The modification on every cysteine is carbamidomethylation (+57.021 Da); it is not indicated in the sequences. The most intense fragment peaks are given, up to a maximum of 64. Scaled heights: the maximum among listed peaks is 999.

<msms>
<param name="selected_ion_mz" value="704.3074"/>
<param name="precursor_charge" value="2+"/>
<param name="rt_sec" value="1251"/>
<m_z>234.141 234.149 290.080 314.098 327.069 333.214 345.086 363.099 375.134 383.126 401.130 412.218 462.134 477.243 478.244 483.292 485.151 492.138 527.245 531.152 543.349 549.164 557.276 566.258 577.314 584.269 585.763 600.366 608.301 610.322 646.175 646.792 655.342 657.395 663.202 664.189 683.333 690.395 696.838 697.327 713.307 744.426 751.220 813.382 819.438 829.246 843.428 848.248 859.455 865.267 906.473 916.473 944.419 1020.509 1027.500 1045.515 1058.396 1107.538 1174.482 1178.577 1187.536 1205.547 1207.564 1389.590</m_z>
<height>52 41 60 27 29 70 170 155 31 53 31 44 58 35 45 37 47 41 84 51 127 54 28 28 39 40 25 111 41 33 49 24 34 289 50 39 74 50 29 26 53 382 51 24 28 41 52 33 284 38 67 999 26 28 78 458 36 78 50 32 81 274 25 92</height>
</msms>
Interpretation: DSCEGDSGGPLVSK (very strong)
Modified residues: only the fixed ones
Chemical formula: C55H90N16O25S
Calculated monoisotopic mass: 1406.5984 Da
Backbone bonds with an ion: 11 of 13
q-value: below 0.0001
Observed mass: 1406.600 Da
Residues whose order the peaks leave open: P10-L11, S13-K14
Ions assigned:
mz,ion
916.473,y10
1045.515,y11
744.426,y8
657.395,y7
859.455,y9
1205.547,y12
345.086,b3-18
363.099,b3
543.349,y5
600.366,y6
1187.536,y12-18
1027.500,y11-18
333.214,y3
290.080,internal CE
549.164,b5
234.141,y2
531.152,b5-18
751.220,b7
1174.482,b12
646.175,b6-18
492.138,b4
664.189,b6
865.267,b9
646.792,y13(2+)

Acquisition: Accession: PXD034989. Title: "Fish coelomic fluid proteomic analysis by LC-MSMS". Digestion was done with trypsin. Recorded on timsTOF Pro.